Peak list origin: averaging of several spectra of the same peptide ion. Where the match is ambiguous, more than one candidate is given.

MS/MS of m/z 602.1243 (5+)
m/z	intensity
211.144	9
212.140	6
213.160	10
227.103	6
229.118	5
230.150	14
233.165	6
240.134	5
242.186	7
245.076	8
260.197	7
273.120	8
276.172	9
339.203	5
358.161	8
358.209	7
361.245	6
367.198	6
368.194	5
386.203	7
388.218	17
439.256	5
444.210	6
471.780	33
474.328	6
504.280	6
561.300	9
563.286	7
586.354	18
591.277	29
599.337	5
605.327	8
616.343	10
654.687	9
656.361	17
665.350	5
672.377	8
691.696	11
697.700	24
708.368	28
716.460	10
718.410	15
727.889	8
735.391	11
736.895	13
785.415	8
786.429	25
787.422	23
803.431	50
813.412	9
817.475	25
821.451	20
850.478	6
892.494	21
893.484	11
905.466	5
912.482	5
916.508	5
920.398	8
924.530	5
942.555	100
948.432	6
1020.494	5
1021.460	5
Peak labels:
m/z 942.56: y8
m/z 803.43: b7
m/z 471.78: y8^2
m/z 786.43: y14^2
m/z 697.70: y18^3
m/z 586.35: y10^2
m/z 656.36: b6
m/z 230.15: int TK
m/z 736.90: y13^2
m/z 735.39: y19^3
m/z 616.34: y16^3
m/z 213.16: b2
m/z 716.46: y6
m/z 654.69: y17^3
m/z 276.17: int FK
m/z 727.89: y13-H2O^2
m/z 245.08: int ED
m/z 785.42: b7-H2O
m/z 672.38: y12^2
m/z 358.16: int IED
m/z 260.20: y2
m/z 242.19: y2-H2O
m/z 361.25: y3
m/z 227.10: int PE
m/z 504.28: int FKVE
m/z 212.14: int TK-H2O
m/z 444.21: int KEEG
m/z 474.33: y4
m/z 850.48: y15^2
m/z 599.34: b5
m/z 916.51: b8
m/z 229.12: int VE
Call: VLKEEGFIEDFKVEGDTKPELELTLK
Assignment confidence: firm, 99%
PTMs: none
Molecular formula: C137H220N30O45
Bonds covered: 17 of 25
Protein's organism: Escherichia coli

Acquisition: Origin (species): Escherichia coli. Acquired with HCD fragmentation.